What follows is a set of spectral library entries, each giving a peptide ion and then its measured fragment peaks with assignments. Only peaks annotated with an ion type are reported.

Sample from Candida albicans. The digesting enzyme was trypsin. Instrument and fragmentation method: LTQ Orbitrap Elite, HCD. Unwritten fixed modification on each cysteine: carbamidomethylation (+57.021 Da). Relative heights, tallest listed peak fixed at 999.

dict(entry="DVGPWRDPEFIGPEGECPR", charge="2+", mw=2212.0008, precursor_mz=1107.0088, mzs=[112.0881, 120.0817, 158.0936, 175.1201, 255.1466, 272.1742, 415.1802, 432.2028, 618.2695, 711.3638, 826.3902, 901.3825, 999.9768, 1049.5021, 1052.4821, 1098.5054, 1161.5499, 1312.6429, 1387.6338, 1502.6481, 1781.7990], intensities=[99, 247, 85, 162, 135, 152, 88, 177, 271, 230, 812, 130, 88, 999, 133, 377, 153, 119, 609, 95, 114], ann=["Imm-R-NH3", "Imm-F", "y1-NH3", "y1", "y2-NH3", "y2", "y3-NH3", "y3", "y5", "b6", "b7", "y8", "y17²⁺", "y18²⁺", "b9", "prec-NH3²⁺", "y10", "b11", "y12", "y13", "b16"])
Conf.: high

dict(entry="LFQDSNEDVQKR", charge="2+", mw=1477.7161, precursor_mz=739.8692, mzs=[101.0720, 120.0816, 175.1201, 233.1662, 244.0940, 261.1614, 276.1351, 303.2149, 389.2206, 391.1651, 431.2778, 488.2469, 530.3435, 600.7877, 601.2816, 609.7932, 645.3732, 674.8142, 683.3264, 730.8628, 731.3660, 774.4177, 888.4579, 975.4904, 1072.5105, 1073.4998, 1090.5175, 1201.5522, 1218.5784], intensities=[536, 999, 449, 824, 189, 232, 198, 113, 60, 100, 157, 95, 289, 229, 431, 184, 240, 66, 204, 116, 180, 147, 207, 492, 67, 104, 672, 204, 411], ann=["Imm-Q", "Imm-F", "y1", "a2", "int. QD", "b2", "int. FQ", "y2", "b3", "int. FQD", "y3", "y8²⁺", "y4", "y10-H2O²⁺", "y10-NH3²⁺", "y10²⁺", "y5", "y11-NH3²⁺", "y11²⁺", "prec-H2O²⁺", "prec-H2O²⁺ isotope", "y6", "y7", "y8", "y9-H2O", "y9-NH3", "y9", "y10-NH3", "y10"])
Conf.: high

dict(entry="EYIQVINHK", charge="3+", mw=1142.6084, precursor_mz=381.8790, mzs=[101.0718, 102.0559, 110.0721, 129.1030, 130.0871, 136.0764, 147.1135, 265.1191, 266.1618, 284.1726, 361.2071, 398.2172, 511.3033, 610.3712, 721.4046], intensities=[186, 127, 958, 696, 330, 999, 482, 75, 81, 130, 151, 154, 123, 111, 82], ann=["Imm-Q", "a1", "Imm-H", "y1-H2O", "y1-NH3", "Imm-Y", "y1", "a2", "y2-H2O", "y2", "y6-NH3²⁺", "y3", "y4", "y5", "y6-NH3"])
Conf.: high

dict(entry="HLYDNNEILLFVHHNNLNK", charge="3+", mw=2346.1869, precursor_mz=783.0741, mzs=[102.0558, 110.0722, 120.0816, 129.1030, 130.0871, 136.0764, 147.1135, 223.1565, 251.1514, 261.1571, 396.2049, 602.3348, 739.3894, 757.3256, 876.4481, 886.3723, 975.5137, 999.4596, 1112.5387, 1122.5867, 1235.6700, 1348.7611], intensities=[225, 999, 372, 401, 123, 687, 211, 562, 561, 293, 93, 86, 208, 122, 167, 315, 143, 215, 145, 194, 99, 87], ann=["Imm-E", "Imm-H", "Imm-F", "y1-H2O", "y1-NH3", "Imm-Y", "y1", "a2", "b2", "y2", "b3-H2O", "y5", "y6", "b6", "y7", "b7", "y8", "b8", "b9", "y9", "y10", "y11"])
Conf.: high